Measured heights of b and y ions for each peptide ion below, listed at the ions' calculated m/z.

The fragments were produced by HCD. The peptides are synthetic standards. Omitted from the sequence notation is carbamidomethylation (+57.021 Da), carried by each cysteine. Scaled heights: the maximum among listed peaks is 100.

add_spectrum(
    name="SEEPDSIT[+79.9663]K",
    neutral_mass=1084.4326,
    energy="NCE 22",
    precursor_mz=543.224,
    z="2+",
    ms2={147.1128: (2, "y1"), 217.0819: (77, "b2"), 346.1245: (50, "b3"), 370.6649: (4, "y6++"), 435.1862: (9, "y7++"), 441.2109: (1, "y3"), 499.7076: (2, "y8++"), 528.2429: (4, "y4"), 740.3226: (100, "y6"), 758.3203: (2, "b7"), 869.3652: (40, "y7")}
)

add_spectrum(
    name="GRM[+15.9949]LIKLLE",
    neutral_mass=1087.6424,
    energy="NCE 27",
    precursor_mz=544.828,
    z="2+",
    ms2={148.0604: (11, "y1"), 261.1445: (47, "y2"), 374.2286: (11, "y3"), 414.7598: (79, "b7++"), 471.3019: (100, "b8++"), 502.3235: (11, "y4"), 587.3334: (42, "b5"), 715.4283: (37, "b6"), 828.5124: (37, "b7")}
)

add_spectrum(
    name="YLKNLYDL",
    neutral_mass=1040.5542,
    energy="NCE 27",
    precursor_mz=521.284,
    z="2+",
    ms2={132.1019: (58, "y1"), 247.1288: (80, "y2"), 277.1547: (33, "b2"), 405.2496: (4, "b3"), 410.1922: (23, "y3"), 439.7527: (5, "y7++"), 455.7371: (30, "b7++"), 519.2925: (33, "b4"), 523.2762: (13, "y4"), 632.3766: (45, "b5"), 637.3192: (26, "y5"), 765.4141: (100, "y6"), 795.4399: (53, "b6"), 878.4982: (53, "y7"), 910.4669: (68, "b7")}
)

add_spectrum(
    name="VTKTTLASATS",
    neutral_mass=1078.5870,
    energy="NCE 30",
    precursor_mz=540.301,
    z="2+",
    ms2={106.0499: (10, "y1"), 201.1234: (41, "b2"), 207.0975: (100, "y2"), 401.7371: (16, "b8++"), 487.7795: (25, "b10++"), 644.3978: (14, "b6"), 715.4349: (24, "b7"), 802.4669: (21, "b8"), 873.5040: (49, "b9"), 980.5259: (16, "y10")}
)

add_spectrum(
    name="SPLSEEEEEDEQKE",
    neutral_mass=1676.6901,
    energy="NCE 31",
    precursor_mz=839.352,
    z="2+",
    ms2={185.0921: (79, "b2"), 276.1554: (49, "y2"), 298.1761: (65, "b3"), 385.2082: (29, "b4"), 404.2140: (22, "y3"), 514.2507: (13, "b5"), 533.2566: (13, "y4"), 643.2933: (19, "b6"), 648.2835: (20, "y5"), 772.3359: (16, "b7"), 777.3261: (18, "y6"), 795.8363: (23, "y13++"), 901.3785: (14, "b8"), 906.3687: (19, "y7"), 1030.4211: (9, "b9"), 1035.4113: (25, "y8"), 1145.4481: (12, "b10"), 1164.4539: (38, "y9"), 1274.4907: (8, "b11"), 1293.4965: (39, "y10"), 1380.5286: (100, "y11"), 1402.5492: (6, "b12"), 1493.6125: (33, "y12")}
)

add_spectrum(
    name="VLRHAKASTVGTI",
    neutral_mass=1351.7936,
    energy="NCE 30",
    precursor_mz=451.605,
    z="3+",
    ms2={132.1019: (100, "y1"), 213.1598: (5, "b2"), 233.1496: (38, "y2"), 253.6635: (3, "b4++"), 289.1821: (4, "b5++"), 290.1711: (5, "y3"), 353.2296: (20, "b6++"), 369.2609: (15, "b3"), 388.7481: (12, "b7++"), 432.2641: (11, "b8++"), 482.7880: (37, "b9++"), 506.3198: (20, "b4"), 532.3222: (58, "b10++"), 560.8329: (60, "b11++"), 577.3569: (41, "b5"), 611.3568: (37, "b12++"), 705.4518: (8, "b6"), 776.4890: (6, "b7"), 863.5210: (6, "b8"), 964.5687: (2, "b9")}
)

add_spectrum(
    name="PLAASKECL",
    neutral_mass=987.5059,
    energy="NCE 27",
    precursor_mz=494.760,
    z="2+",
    ms2={132.1019: (2, "y1"), 211.1441: (64, "b2"), 282.1812: (23, "b3"), 292.1326: (6, "y2"), 353.2183: (8, "b4"), 421.1751: (2, "y3"), 429.2129: (11, "b8++"), 440.2504: (2, "b5"), 446.2339: (3, "y8++"), 549.2701: (6, "y4"), 568.3453: (2, "b6"), 636.3021: (18, "y5"), 697.3879: (2, "b7"), 707.3392: (26, "y6"), 778.3763: (100, "y7"), 857.4186: (1, "b8"), 891.4604: (24, "y8")}
)

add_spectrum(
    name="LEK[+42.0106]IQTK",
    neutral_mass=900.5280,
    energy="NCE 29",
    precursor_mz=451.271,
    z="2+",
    ms2={147.1128: (11, "y1"), 243.1339: (24, "b2"), 248.1605: (22, "y2"), 330.2080: (7, "y5++"), 376.2191: (24, "y3"), 394.7292: (5, "y6++"), 413.2395: (25, "b3"), 489.3031: (37, "y4"), 526.3235: (4, "b4"), 659.4086: (100, "y5"), 788.4512: (69, "y6")}
)